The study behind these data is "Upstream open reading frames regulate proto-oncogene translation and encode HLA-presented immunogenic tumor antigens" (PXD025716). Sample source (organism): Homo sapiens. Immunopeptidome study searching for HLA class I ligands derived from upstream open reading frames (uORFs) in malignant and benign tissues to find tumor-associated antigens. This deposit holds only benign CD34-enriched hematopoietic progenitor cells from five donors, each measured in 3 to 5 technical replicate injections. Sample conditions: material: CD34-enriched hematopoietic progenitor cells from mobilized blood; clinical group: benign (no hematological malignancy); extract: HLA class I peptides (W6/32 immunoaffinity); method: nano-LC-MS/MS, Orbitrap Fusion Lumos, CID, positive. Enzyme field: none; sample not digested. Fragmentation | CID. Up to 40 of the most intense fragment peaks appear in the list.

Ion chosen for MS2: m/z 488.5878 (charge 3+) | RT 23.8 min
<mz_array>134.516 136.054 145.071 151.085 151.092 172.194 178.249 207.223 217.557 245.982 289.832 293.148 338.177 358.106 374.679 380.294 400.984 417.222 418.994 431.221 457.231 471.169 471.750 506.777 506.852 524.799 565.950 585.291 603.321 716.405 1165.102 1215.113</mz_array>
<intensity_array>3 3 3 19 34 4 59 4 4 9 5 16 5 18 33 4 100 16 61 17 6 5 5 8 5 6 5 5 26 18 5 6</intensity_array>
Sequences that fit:
1. RYHQYILNSNR | 90%
Modified residues: none; Monoisotopic mass: 1462.7429 Da; Matched intensity: 24%; Backbone bonds with an ion: 4 of 10; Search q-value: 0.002; Protein match: Melanoma-associated antigen D4 (MAGED4, Q96JG8); Location: 679-689; Taxon: Homo sapiens; Residues the ladder does not order: R1-H3, L7-R11
What each peak is: 293.148 -> b4++; 374.679 -> b5++; 431.221 -> b6++; 457.231 -> b3; 585.291 -> b4; 603.321 -> y5; 716.405 -> y6